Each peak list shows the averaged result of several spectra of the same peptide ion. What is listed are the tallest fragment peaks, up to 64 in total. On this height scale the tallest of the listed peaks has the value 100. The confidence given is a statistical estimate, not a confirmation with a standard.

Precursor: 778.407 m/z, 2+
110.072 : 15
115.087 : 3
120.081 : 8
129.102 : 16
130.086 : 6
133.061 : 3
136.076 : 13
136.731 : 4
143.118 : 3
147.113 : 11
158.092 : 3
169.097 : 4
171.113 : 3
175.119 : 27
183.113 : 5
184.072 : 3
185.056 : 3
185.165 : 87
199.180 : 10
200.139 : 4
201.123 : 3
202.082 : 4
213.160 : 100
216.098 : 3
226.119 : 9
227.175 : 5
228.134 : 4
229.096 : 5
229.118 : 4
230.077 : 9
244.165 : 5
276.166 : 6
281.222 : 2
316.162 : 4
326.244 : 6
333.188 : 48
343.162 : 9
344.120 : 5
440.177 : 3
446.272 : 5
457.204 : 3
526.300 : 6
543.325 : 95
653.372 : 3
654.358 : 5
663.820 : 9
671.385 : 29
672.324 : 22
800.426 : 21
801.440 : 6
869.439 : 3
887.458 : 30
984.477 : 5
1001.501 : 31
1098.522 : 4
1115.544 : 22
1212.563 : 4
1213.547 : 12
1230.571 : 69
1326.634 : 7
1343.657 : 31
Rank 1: VLLN[+0.9840]NNSEQPIGTR
Est. probability: 0.98
Could also be: none in contention
Mods: deamidation on N4 | Formula: C65H110N20O24 | Monoisotopic mass: 1554.8002 Da | Share of listed intensity explained: 85% | From protein: Large ribosomal subunit protein uL14 (rplN, P0ADY3) | Location: 85-98 | Species: Escherichia coli | Stretches of unproven order: V1-L2
Interpreted peaks: 143.118 IG-28 internal; 158.092 y_1-17; 171.113 IG internal; 175.119 y_1; 184.072 NS-18 internal; 185.165 a_2; 199.180 LL-28 internal; 201.123 LN[+0.9840]-28 internal; 202.082 NS internal; 213.160 b_2; 226.119 QP internal; 227.175 LL internal; 229.096 NN internal; 229.118 LN[+0.9840] internal; 230.077 N[+0.9840]N internal; 276.166 y_2; 316.162 y_3-17; 326.244 b_3; 333.188 y_3; 343.162 LN[+0.9840]N internal; 344.120 N[+0.9840]NN internal; 446.272 y_4; 457.204 LN[+0.9840]NN internal; 526.300 y_5-17; 543.325 y_5; 653.372 y_6-18; 654.358 y_6-17; 663.820 y_12-17^2; 671.385 y_6; 800.426 y_7; 801.440 y_7 iso1; 869.439 y_8-18; 887.458 y_8; 984.477 y_9-17; 1001.501 y_9; 1098.522 y_10-17; 1115.544 y_10; 1212.563 y_11-18; 1213.547 y_11-17; 1230.571 y_11; 1326.634 y_12-17; 1343.657 y_12

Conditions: The sample was obtained from Escherichia coli. Peptide fragmentation: HCD.